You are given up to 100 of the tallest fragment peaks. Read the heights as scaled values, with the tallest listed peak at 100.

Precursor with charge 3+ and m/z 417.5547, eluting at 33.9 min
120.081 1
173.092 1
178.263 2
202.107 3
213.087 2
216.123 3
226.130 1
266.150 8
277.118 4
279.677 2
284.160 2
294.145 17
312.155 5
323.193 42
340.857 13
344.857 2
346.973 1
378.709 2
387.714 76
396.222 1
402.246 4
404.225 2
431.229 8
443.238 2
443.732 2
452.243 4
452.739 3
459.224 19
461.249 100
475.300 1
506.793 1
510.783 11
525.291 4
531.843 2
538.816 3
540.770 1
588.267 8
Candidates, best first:
1. ETVFESRNLR, near certain, 99%
Molecular formula: C53H87N17O18; Error: +0.6 ppm; Explained intensity: 81%; Bond coverage: 6 of 9; Order not fixed by the main ion series: E1-T2, N8-R10
Fragment annotation: 402.246 (y3); 279.677 (y4^2+); 323.193 (y5^2+); 387.714 (y6^2+); 461.249 (y7^2+); 510.783 (y8^2+); 340.857 (y8^3+); 378.709 (y6-H2O^2+); 452.243 (y7-H2O^2+); 452.739 (y7-NH3^2+); 213.087 (b2-H2O); 312.155 (b3-H2O); 459.224 (b4-H2O); 588.267 (b5-H2O); 277.118 (internal-FE); 120.081 (imm(F))

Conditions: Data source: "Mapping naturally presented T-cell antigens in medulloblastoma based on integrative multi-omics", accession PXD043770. Sample source (organism): Homo sapiens. Experimental condition: material: brain tumor tissue; clinical group: medulloblastoma; extract: HLA class I immunoprecipitation (W6/32). The experiment did not involve protease digestion of the sample. These are CID spectra acquired on Orbitrap Fusion Lumos.